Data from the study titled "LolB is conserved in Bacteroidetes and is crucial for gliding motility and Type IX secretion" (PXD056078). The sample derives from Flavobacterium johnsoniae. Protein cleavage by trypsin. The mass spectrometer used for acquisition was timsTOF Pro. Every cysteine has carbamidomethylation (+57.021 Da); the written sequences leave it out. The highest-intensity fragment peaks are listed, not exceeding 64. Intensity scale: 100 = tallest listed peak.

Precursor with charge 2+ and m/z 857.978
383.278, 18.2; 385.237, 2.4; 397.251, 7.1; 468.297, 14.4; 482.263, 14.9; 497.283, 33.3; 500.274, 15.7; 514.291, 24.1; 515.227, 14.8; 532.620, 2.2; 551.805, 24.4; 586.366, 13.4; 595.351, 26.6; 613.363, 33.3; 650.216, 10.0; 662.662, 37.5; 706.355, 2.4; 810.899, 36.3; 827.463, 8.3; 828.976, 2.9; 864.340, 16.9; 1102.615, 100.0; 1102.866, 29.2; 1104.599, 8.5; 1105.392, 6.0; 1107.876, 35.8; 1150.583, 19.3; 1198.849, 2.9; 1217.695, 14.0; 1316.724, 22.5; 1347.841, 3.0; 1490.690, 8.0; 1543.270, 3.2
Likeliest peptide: VAVETIPPWFVTSIR
Confidence: uncertain, 60%
Observed mass: 1713.941 Da
Ions assigned: [(482.263, "b5-H2O"), (500.274, "b5"), (551.805, "y9 2+"), (595.351, "b6-H2O"), (613.363, "b6"), (1102.615, "y9"), (1316.724, "y11")]